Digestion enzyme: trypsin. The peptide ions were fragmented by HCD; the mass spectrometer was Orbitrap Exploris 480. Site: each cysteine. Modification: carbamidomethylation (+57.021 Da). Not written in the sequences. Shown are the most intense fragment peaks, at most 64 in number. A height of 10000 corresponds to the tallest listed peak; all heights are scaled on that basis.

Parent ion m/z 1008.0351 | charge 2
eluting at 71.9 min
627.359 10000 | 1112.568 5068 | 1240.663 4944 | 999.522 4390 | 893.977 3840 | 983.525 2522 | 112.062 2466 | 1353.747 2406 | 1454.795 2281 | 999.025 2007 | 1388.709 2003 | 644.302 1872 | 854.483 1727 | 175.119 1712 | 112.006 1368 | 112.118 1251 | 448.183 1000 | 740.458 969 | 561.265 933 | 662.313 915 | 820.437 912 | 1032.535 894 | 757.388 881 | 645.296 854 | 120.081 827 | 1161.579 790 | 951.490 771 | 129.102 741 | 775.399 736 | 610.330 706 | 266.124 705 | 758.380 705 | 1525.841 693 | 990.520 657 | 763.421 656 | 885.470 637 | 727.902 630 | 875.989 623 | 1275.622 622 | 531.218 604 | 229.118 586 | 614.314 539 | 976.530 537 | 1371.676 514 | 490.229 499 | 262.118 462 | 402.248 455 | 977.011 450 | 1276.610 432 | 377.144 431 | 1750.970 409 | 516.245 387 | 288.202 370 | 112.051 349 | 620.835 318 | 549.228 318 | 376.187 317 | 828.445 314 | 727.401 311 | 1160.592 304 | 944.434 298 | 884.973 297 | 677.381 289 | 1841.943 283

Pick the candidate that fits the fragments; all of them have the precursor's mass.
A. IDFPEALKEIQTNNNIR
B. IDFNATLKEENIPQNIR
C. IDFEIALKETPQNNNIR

Option B. Ion types: b and y; matched: 8 for A, 28 for B and 9 for C.

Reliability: 99%
Peak assignments:
175.12 → y1
288.20 → y2
402.25 → y3
627.36 → y5
854.48 → y7
983.53 → y8
1112.57 → y9
1240.66 → y10
620.84 → y10²⁺
1353.75 → y11
677.38 → y11²⁺
1454.80 → y12
727.90 → y12²⁺
1525.84 → y13
763.42 → y13²⁺
820.44 → y14²⁺
893.98 → y15²⁺
951.49 → y16²⁺
229.12 → b2
376.19 → b3
490.23 → b4
561.27 → b5
662.31 → b6
775.40 → b7
1032.54 → b9
1161.58 → b10
1275.62 → b11
1388.71 → b12
610.33 → y5-NH3
884.97 → y15-H2O²⁺
644.30 → b6-H2O
757.39 → b7-H2O
1371.68 → b12-NH3
999.03 → precursor-H2O²⁺
999.52 → precursor-NH3²⁺
262.12 → FN internal
377.14 → DFN internal
448.18 → DFNA internal
120.08 → Imm-F